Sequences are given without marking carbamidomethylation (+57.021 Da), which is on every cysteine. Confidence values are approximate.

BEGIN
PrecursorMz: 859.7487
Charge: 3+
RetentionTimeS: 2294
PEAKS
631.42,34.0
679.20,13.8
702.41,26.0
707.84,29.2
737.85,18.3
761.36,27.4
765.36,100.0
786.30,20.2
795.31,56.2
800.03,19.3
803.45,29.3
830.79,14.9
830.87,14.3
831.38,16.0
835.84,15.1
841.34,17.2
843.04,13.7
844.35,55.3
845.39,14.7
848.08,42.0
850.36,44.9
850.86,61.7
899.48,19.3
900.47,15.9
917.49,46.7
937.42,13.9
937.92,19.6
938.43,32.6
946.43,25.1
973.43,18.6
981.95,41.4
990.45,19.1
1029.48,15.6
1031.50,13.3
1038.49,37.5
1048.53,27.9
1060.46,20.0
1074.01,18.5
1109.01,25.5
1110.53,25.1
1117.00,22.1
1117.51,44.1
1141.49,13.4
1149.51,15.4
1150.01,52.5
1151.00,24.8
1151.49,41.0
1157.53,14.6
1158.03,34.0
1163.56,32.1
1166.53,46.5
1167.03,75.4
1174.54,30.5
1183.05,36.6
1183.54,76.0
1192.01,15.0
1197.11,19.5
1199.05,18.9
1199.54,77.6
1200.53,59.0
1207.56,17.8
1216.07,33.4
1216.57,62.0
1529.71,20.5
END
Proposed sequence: VLMSALANAEHNYDMNTDELVVK (prob. 0.99)
Molecular formula: C110H177N29O38S2; Calculated monoisotopic mass: 2576.2251 Da; Intensity explained: 55%; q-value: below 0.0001
Assigned peaks: 765.36: b14^2+; 1183.54: y21^2+ 13C; 1167.03: b21^2+ 13C; 1216.57: b22^2+ 13C; 917.49: y8; 1166.53: b21^2+; 981.95: y17^2+; 1038.49: y18^2+; 1183.05: y21^2+; 1158.03: b21-17^2+; 1216.07: b22^2+; 938.43: b17^2+; 1163.56: y10; 1174.54: y21-17^2+; 803.45: y7; 707.84: b13^2+; 1048.53: y9; 702.41: y6; 1109.01: y20-17^2+; 946.43: y16^2+; 1117.00: b20^2+; 1529.71: b14; 1060.46: b19^2+; 937.92: y16-17^2+; 899.48: y8-18; 973.43: y17-17^2+; 1074.01: y19^2+; 1207.56: b22-17^2+; 831.38: b15^2+ 13C; 900.47: y8-17; 1029.48: y18-18^2+; 1157.53: b21-18^2+; 830.87: b15^2+; 937.42: y16-18^2+; 1031.50: y9-17

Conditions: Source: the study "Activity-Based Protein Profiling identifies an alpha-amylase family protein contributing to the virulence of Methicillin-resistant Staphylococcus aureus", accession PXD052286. The sample was taken from Staphylococcus aureus. Conditions of this sample: strain: USA300 JE2; material: cells; medium: tryptic soy agar with 100 mM MgCl2; time: 24 h growth; extract: streptavidin enrichment of probe-labelled proteins. Digestion was done with trypsin. Recorded with CID fragmentation (instrument: LTQ Orbitrap).